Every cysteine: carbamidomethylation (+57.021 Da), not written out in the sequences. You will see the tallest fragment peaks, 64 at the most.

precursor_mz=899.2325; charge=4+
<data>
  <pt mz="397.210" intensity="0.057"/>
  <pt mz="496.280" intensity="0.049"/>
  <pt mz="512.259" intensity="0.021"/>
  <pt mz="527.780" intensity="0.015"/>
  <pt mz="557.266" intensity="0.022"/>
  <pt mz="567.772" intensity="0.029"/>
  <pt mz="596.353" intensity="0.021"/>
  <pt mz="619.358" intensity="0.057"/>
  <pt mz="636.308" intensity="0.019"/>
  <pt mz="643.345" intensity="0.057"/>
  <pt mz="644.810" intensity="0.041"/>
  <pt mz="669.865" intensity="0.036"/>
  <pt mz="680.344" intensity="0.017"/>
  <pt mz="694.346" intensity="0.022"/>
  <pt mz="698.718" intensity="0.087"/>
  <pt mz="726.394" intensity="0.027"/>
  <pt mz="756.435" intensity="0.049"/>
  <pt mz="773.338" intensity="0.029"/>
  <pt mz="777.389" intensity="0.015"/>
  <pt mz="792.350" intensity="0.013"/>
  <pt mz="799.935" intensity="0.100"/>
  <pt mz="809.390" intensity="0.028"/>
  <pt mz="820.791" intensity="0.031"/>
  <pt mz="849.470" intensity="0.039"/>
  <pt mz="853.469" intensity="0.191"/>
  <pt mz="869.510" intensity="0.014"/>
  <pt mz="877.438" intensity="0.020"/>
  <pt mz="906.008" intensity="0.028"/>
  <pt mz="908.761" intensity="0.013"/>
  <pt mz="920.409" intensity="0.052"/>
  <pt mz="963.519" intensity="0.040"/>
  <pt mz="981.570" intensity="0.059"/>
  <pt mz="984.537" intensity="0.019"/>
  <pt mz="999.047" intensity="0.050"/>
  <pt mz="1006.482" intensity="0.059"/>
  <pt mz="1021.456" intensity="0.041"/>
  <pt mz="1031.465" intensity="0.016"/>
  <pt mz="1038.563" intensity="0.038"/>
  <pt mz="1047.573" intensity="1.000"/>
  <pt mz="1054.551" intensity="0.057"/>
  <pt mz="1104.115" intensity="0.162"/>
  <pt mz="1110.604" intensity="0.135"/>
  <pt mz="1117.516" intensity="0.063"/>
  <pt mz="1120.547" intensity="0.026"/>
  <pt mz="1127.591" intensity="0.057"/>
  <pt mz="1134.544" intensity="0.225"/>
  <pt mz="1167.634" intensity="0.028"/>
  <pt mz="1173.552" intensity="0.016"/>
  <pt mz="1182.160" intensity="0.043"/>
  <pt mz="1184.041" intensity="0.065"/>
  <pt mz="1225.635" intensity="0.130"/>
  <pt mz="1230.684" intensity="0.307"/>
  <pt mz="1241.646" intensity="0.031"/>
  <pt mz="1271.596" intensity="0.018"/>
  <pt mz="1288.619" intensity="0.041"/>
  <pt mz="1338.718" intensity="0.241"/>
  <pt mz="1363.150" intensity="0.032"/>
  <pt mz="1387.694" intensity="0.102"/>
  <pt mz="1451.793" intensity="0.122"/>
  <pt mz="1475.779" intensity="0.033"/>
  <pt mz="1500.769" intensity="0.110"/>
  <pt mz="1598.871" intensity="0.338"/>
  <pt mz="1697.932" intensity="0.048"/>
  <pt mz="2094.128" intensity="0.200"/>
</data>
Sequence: ITFSEKGNEQPGVIPADLVFIIDEKPHPVFTR - firm
Formula: C166H257N41O48 | Calculated mass: 3592.8930 Da | Precursor error: +2.2 ppm | Intensity explained: 86% | Backbone bonds with an ion: 19 of 31
Peaks accounted for:
397.21 internal-IPAD
496.28 internal-PADLV
567.77 b10++
619.36 y5
636.31 b12-NH3++
643.35 internal-PADLVF
644.81 b12++
669.87 y11++
694.35 b13++
698.72 y18+++
726.39 y12++
799.94 y13++
820.79 y22+++
849.47 y14++
853.47 y7
877.44 b8
906.01 y15++
963.52 y16++
981.57 y8
999.05 y17++
1006.48 b9
1038.56 y18-H2O++
1047.57 y18++
1104.12 y19++
1110.60 y9
1117.52 b10-NH3
1134.54 b10
1182.16 y21++
1225.64 y10
1230.68 y22++
1271.60 b12-NH3
1288.62 b12
1338.72 y11
1387.69 b13
1451.79 y12
1500.77 b14
1598.87 y13
1697.93 y14
2094.13 y18

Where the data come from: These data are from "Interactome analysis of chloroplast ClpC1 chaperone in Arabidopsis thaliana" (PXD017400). The specimen is from Arabidopsis thaliana. Experimental condition: material: rosette leaf, StrepTactin affinity eluate. Digest: trypsin. Instrument used: Q Exactive.